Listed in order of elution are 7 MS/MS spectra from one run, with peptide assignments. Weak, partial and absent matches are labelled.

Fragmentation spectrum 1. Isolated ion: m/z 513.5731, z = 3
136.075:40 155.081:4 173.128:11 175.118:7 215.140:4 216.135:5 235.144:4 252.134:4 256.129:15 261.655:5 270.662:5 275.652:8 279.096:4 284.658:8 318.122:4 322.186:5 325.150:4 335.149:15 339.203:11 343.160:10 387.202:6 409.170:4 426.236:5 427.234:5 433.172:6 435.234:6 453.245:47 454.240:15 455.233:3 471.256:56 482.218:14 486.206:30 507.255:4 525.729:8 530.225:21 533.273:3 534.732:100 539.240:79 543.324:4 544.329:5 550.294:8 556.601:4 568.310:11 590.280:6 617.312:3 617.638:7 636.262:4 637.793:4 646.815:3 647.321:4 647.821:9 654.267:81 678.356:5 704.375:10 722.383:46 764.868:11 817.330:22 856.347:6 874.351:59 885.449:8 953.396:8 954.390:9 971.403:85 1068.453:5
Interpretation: KSPGTPPGYDGFC[Carbamidomethyl]R
Est. probability: 0.99
Close rivals: none
PTMs: carbamidomethylation on C13; Formula: C67H99N19O21S; Calculated monoisotopic mass: 1537.6984 Da; Explained intensity: 83%; Backbone bonds with an ion: 10 of 13; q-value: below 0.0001; Protein's organism: Ferrimicrobium acidiphilum
Peak identities:
* 534.732 = y9++
* 971.403 = y8
* 654.267 = y5
* 539.240 = y4
* 874.351 = y7
* 471.256 = b5
* 453.245 = b5-H2O
* 722.383 = b8
* 136.075 = imm(Y)
* 486.206 = y8++
* 817.330 = y6
* 530.225 = int PPGYD
* 335.149 = y2
* 256.129 = int PGT
* 482.218 = y3
* 568.310 = b6
* 343.160 = int SPGT
* 704.375 = b8-H2O
* 953.396 = y8-H2O
* 550.294 = b6-H2O
* 284.658 = b6++
* 275.652 = b6-H2O++
* 885.449 = b9
* 525.729 = y9-H2O++
* 175.118 = y1
* 433.172 = int PGYD
* 856.347 = y7-H2O
* 216.135 = b2
* 1068.453 = y9
* 155.081 = int PG
* 636.262 = y5-H2O
* 507.255 = int PGTPPG
* 279.096 = int YD
* 318.122 = y2-NH3
* 252.134 = int PPG
* 409.170 = y6++

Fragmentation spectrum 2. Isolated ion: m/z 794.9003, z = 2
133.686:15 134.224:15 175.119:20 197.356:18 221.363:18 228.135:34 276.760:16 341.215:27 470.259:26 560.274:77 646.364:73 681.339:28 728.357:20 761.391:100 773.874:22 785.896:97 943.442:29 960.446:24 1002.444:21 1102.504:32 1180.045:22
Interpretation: LNLEAATDDEVSRR
Est. probability: 0.90
Close rivals: none
PTMs: none; Formula: C64H109N21O26; Calculated monoisotopic mass: 1587.7853 Da; Explained intensity: 77%; Backbone bonds with an ion: 6 of 13; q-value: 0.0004; Protein's organism: Ferrimicrobium acidiphilum
Peak identities:
* 761.391 = y6
* 785.896 = prec-H2O++
* 560.274 = y10++
* 646.364 = y5
* 228.135 = b2
* 1102.504 = y10-NH3
* 943.442 = b9
* 681.339 = y12++
* 341.215 = b3
* 470.259 = b4
* 960.446 = y8-NH3
* 175.119 = y1

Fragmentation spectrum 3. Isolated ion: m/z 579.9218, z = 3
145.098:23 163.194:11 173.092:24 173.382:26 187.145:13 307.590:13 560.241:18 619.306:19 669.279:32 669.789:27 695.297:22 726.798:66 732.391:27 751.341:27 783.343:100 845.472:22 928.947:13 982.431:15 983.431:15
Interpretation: ATLDSMHQM[Oxidation]ASGWMR
Est. probability: 0.50
Close rivals: ATLDSMHQMASGWM[Oxidation]R, probability 0.40
Protein's organism: Ferrimicrobium acidiphilum
Peak identities for the first candidate:
* 783.343 = y13++
* 726.798 = y12++
* 669.279 = y11++
* 751.341 = y13-CH4SO++
* 173.092 = b2
* 145.098 = a2
* 560.241 = y9++
* 983.431 = y8 iso1
* 982.431 = y8

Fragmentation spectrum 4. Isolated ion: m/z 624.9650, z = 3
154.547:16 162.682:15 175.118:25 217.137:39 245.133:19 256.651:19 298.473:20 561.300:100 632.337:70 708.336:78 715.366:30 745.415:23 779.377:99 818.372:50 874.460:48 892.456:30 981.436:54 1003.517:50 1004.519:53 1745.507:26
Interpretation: IGEEGQGFYIAM[Oxidation]GTLDR
Est. probability: 0.90
Close rivals: none
PTMs: oxidation on M12; Formula: C81H125N21O28S; Calculated monoisotopic mass: 1871.8724 Da; Explained intensity: 56%; Backbone bonds with an ion: 6 of 16; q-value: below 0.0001; Protein's organism: Ferrimicrobium acidiphilum
Peak identities:
* 561.300 = y5
* 779.377 = y7
* 708.336 = y6
* 981.436 = b9
* 818.372 = b8
* 874.460 = y8-H2O
* 892.456 = y8
* 175.118 = y1

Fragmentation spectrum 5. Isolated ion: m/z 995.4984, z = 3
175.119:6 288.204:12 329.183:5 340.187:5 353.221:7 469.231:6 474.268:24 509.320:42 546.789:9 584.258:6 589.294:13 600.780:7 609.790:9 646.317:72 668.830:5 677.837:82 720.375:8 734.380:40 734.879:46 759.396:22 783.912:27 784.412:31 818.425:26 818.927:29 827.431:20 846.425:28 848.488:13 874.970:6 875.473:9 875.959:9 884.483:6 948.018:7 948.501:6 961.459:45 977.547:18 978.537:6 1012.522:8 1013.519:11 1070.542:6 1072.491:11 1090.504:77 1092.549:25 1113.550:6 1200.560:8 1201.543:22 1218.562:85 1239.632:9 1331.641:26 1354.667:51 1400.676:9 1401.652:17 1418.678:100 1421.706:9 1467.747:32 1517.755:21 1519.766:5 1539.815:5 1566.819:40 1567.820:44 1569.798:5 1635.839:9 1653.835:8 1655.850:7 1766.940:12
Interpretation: RPVGVPELEDFDLVSLQEDSLGDGELR
Est. probability: 0.99
Close rivals: none
PTMs: none; Formula: C129H206N34O47; Calculated monoisotopic mass: 2983.4775 Da; Explained intensity: 90%; Backbone bonds with an ion: 18 of 26; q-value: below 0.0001; Protein's organism: Ferrimicrobium acidiphilum
Peak identities:
* 1418.678 = y13
* 1218.562 = y11
* 677.837 = b12++
* 1090.504 = y10
* 646.317 = y6
* 1354.667 = b12
* 734.879 = b13++ iso1
* 961.459 = y9
* 1567.820 = b14 iso1
* 509.320 = b5
* 734.380 = b13++
* 1566.819 = b14
* 1467.747 = b13
* 784.412 = b14++ iso1
* 818.927 = b15-H2O++ iso1
* 846.425 = y8
* 783.912 = b14++
* 1331.641 = y12
* 818.425 = b15-H2O++
* 474.268 = y4
* 1201.543 = y11-NH3
* 759.396 = y7
* 1517.755 = y14
* 827.431 = b15++
* 977.547 = b9
* 1401.652 = y13-NH3
* 589.294 = y5
* 1766.940 = b16
* 288.204 = y2
* 1072.491 = y10-H2O
* 1400.676 = y13-H2O
* 546.789 = b10++
* 1635.839 = b15-H2O
* 875.473 = b16-H2O++ iso1
* 1239.632 = b11
* 609.790 = y11++
* 1200.560 = y11-H2O
* 1012.522 = b18++
* 600.780 = y11-H2O++
* 353.221 = int PVGV
* 175.119 = y1
* 874.970 = b16-H2O++
* 584.258 = int PELED
* 1113.550 = b20++
* 469.231 = int PELE
* 329.183 = int SLQ
* 340.187 = int PEL
* 668.830 = b12-H2O++

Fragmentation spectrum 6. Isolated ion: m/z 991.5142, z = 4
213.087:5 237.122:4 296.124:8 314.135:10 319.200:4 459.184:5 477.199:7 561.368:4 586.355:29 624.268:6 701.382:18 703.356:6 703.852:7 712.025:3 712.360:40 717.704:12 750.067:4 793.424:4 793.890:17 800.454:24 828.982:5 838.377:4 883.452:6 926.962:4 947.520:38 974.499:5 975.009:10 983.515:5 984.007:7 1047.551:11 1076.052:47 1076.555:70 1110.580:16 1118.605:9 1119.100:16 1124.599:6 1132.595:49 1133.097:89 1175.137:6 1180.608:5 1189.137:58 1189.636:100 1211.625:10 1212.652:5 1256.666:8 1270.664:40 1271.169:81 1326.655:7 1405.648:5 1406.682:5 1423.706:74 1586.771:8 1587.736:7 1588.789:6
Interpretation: ASTNLAVFHSPFLAHATSLQGLLYPDTYFVDPLGTAK
Est. probability: 0.90
Close rivals: none
PTMs: none; Formula: C185H276N44O53; Calculated monoisotopic mass: 3962.0254 Da; Explained intensity: 89%; Backbone bonds with an ion: 16 of 36; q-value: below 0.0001; Protein's organism: Ferrimicrobium acidiphilum
Peak identities:
* 1189.636 = b23++ iso1
* 1133.097 = b22++ iso1
* 1271.169 = b24++ iso1
* 1423.706 = y13
* 1076.555 = b21++ iso1
* 1189.137 = b23++
* 1132.595 = b22++
* 1076.052 = b21++
* 712.360 = y13++
* 1270.664 = b24++
* 947.520 = y9
* 586.355 = y6
* 800.454 = y8
* 701.382 = y7
* 793.890 = y14++
* 1110.580 = y10
* 717.704 = b21+++
* 1047.551 = b20++
* 314.135 = int PDT
* 1211.625 = y11
* 975.009 = b19-NH3++
* 296.124 = int PDT-H2O
* 1586.771 = y14
* 1326.655 = y12
* 703.852 = y13-NH3++
* 477.199 = int YPDT
* 883.452 = b17++
* 703.356 = y13-H2O++
* 624.268 = int PDTYF
* 974.499 = b19-H2O++
* 213.087 = int PD
* 1406.682 = y13-NH3
* 983.515 = b19++
* 319.200 = y3
* 926.962 = b18++

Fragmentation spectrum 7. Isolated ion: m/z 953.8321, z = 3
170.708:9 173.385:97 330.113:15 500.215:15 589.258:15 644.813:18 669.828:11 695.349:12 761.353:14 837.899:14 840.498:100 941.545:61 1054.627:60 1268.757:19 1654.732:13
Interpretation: EAM[Oxidation]VAADVDSIVATMATLLTPVDVAAIR
Est. probability: 0.60
Close rivals: none
Peak identities:
* 840.498 = y8
* 941.545 = y9
* 1054.627 = y10
* 1268.757 = y12
* 589.258 = b6
* 330.113 = b3-H2O
* 500.215 = b5-H2O

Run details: Sample organism: Ferrimicrobium acidiphilum DSM 19497. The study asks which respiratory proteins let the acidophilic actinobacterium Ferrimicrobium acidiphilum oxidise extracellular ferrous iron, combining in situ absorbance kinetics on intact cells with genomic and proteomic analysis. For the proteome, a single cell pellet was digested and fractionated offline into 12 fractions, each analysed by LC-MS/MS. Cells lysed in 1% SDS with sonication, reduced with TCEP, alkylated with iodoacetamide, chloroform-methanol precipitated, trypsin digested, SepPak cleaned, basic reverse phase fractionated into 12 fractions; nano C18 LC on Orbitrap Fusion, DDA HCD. The proteins underwent trypsin digestion. Instrument: Orbitrap Fusion (fragmentation by HCD).